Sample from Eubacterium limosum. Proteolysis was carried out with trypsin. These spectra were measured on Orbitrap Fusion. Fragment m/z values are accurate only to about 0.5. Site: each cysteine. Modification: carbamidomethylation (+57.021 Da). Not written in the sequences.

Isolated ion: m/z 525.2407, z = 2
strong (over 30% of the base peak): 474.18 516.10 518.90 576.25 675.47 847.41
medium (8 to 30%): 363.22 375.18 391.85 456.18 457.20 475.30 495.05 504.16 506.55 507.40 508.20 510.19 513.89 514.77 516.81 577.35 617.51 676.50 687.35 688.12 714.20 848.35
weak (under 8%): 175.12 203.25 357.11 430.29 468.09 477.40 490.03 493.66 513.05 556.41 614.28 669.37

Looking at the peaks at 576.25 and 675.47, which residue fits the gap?
Measured gap 99.22 versus residue mass 99.07: a match to valine (V).

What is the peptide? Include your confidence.
DSGDVGGVSEK
Conf.: 0.99

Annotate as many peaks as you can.
a2 175.12
b2 203.25
b4-H2O 357.11
y3 363.22
b4 375.18
b5-H2O 456.18
b5 474.18
b5 isotope 475.30
precursor-H2O(2+) 516.10
y6 576.25
y6 isotope 577.35
b8-H2O 669.37
y7 675.47
y7 isotope 676.50
b8 687.35
y9 847.41
y9 isotope 848.35

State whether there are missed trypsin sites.
Count: 0.

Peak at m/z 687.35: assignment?
Assignment for m/z 687.35: b8, i.e. the first 8 residues (DSGDVGGV), charge 1+.

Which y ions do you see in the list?
y3, y6, y7 and y9.